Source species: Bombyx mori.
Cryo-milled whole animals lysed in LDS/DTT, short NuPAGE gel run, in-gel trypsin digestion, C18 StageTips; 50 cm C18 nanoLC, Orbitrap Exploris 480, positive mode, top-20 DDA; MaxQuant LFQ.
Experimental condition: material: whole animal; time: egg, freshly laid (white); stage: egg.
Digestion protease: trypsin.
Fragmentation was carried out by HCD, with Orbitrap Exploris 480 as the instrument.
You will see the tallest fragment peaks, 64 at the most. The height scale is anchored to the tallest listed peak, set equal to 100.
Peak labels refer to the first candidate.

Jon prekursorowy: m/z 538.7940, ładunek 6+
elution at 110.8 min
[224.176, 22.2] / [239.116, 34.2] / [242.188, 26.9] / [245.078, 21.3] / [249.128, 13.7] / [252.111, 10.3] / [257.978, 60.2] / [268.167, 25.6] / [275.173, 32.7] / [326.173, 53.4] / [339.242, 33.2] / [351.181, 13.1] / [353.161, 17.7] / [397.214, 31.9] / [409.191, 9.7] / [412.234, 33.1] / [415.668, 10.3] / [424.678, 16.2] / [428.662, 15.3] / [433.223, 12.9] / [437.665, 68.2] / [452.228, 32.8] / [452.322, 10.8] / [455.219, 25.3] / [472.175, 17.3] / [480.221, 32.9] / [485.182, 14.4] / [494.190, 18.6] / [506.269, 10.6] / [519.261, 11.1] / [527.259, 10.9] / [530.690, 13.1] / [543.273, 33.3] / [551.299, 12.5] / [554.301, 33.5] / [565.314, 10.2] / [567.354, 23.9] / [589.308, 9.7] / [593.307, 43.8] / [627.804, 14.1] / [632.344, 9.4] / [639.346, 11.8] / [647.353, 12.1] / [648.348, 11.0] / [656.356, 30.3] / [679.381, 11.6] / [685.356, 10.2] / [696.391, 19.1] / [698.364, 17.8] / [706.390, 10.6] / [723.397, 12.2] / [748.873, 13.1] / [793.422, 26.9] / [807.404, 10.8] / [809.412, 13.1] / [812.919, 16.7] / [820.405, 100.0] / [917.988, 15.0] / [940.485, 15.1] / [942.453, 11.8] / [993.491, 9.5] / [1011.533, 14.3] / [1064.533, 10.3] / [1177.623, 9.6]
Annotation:
- b2-H2O, 224.176
- b2, 242.188
- y3, 275.173
- internal-PLD, 326.173
- b3, 339.242
- internal-HNV, 351.181
- internal-THN, 353.161
- y7 2+, 397.214
- y4, 412.234
- internal-VTHN, 452.228
- b4, 452.322
- internal-PLDE, 455.219
- y9 2+, 506.269
- y5, 543.273
- b5, 567.354
- y11 2+, 627.804
- y6, 656.356
- b6-NH3, 679.381
- b6, 696.391
- y13 2+, 748.873
- y7, 793.422
- y14 2+, 812.919
- y16 2+, 917.988
- y8, 940.485
- y9, 1011.533
Sequence: KLPLDEFVTHNVPLKEINEAFHLMHAGK, very strong, 99%
Chemical formula: C148H231N39O40S
Theoretical neutral mass: 3226.6961 Da
Error: +7.5 ppm
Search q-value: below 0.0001
Order not shown by the fragments: K1-L2, F7-V12, P13-L14, E16-I17, N18-E19, A26-K28
Probably mixed in: EHAAALLPAVLASVHDPFYK, 4+, precursor 538.04. Ions: b5 480.221, y4 554.301, b6 593.307, b7 706.390